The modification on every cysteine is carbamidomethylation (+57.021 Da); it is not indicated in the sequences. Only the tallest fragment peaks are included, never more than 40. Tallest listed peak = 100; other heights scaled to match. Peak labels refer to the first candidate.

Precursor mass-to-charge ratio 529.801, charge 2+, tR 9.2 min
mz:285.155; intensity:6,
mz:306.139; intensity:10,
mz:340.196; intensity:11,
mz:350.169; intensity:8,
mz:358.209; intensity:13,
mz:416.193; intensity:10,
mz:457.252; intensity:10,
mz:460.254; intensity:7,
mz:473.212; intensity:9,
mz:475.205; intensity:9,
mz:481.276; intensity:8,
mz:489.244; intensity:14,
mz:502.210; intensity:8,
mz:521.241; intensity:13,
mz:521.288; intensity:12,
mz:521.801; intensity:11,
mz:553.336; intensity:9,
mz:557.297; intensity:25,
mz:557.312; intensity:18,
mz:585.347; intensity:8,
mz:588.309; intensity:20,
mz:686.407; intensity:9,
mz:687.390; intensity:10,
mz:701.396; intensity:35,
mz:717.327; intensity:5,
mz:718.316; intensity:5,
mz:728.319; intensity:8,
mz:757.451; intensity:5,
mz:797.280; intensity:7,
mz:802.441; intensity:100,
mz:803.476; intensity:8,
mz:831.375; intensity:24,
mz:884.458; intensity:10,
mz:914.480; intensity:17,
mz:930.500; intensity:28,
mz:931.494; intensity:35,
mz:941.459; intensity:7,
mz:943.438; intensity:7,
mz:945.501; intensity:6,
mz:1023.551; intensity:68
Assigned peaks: 489.244 -> y4 | 588.309 -> y5 | 701.396 -> y6 | 802.441 -> y7 | 930.500 -> y8 | 358.209 -> b3 | 340.196 -> b3-18 | 553.336 -> b5-17 | 521.288 -> prec-17^2 | 285.155 -> internal-VNA
Top candidate: KQTLVNAER
Conf.: high, 99%
Alternatives: none
Calculated monoisotopic mass: 1057.5880 Da | Matched intensity: 39% | Cleavages seen: 5 of 8 | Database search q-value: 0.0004 | Source protein: DNA mismatch repair protein MutS (mutS, A5FJ63) | Protein positions: 495-503 | Precursor neutral mass: 1057.587 Da | Order not fixed by the main ion series: N6-R9

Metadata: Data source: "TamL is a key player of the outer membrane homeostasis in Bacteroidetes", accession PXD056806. Source species: Flavobacterium johnsoniae. Conditions of this sample: medium: CYE medium. Digestion protease: trypsin. Acquisition was done on timsTOF Pro.